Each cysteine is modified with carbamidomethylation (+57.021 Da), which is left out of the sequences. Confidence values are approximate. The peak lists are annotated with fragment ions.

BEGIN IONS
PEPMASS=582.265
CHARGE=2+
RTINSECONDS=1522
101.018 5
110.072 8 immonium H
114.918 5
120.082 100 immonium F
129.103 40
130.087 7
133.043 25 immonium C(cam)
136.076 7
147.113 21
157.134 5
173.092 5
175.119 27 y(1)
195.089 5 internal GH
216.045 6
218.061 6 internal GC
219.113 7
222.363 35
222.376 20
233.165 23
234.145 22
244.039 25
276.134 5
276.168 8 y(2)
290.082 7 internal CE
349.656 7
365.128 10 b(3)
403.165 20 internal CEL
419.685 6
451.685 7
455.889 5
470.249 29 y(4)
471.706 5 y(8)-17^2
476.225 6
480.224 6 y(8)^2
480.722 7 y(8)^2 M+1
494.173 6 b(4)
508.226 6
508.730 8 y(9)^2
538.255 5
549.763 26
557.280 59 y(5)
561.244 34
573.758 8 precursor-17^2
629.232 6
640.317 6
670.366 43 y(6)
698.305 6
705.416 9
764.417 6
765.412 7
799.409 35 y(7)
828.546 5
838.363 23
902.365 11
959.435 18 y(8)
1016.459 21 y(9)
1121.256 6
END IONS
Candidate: FGCELSGHTR
Reliability: firm, 99%
Formula: C48H74N16O16S
Protein: Nucleoplasmin-3 (NPM3, O75607)
Position in protein: 39-48
Protein's organism: Homo sapiens
Neutral mass: 1162.515 Da
Order not shown by the fragments: G7-H8

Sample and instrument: Origin (species): Homo sapiens. Conditions of this sample: material: bladder tissue; method: LC-MS/MS, Q Exactive HF. Fragmentation type: HCD.